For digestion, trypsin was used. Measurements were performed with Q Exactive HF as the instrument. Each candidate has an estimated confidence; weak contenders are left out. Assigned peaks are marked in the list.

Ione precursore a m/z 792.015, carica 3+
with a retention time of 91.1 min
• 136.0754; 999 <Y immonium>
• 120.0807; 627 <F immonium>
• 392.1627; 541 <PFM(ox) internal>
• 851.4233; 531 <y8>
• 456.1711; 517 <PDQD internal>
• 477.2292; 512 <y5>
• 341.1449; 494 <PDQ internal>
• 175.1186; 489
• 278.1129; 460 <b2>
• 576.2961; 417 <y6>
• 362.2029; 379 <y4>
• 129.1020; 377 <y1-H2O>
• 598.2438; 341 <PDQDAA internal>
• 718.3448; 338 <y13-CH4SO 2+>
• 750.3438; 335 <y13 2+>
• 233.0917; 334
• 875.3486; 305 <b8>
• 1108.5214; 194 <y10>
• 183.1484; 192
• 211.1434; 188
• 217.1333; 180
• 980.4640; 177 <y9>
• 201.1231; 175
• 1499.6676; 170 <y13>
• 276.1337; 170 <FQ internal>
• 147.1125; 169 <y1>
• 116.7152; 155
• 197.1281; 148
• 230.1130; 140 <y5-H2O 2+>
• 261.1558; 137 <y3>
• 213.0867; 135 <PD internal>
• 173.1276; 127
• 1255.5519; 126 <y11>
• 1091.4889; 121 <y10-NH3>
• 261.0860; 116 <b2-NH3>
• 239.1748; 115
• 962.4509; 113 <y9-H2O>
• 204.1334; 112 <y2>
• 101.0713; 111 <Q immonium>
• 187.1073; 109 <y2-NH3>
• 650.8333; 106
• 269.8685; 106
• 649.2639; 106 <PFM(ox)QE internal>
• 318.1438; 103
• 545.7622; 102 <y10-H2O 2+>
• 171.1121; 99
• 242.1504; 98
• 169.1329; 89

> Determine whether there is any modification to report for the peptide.
Yes, specifically oxidation on M11.

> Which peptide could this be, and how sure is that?
YNPDQDAAPFM(ox)QEFQVDTGGK
Conf.: 0.99

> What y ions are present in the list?
y1, y2, y3, y4, y5, y6, y8, y9, y10, y11 and y13.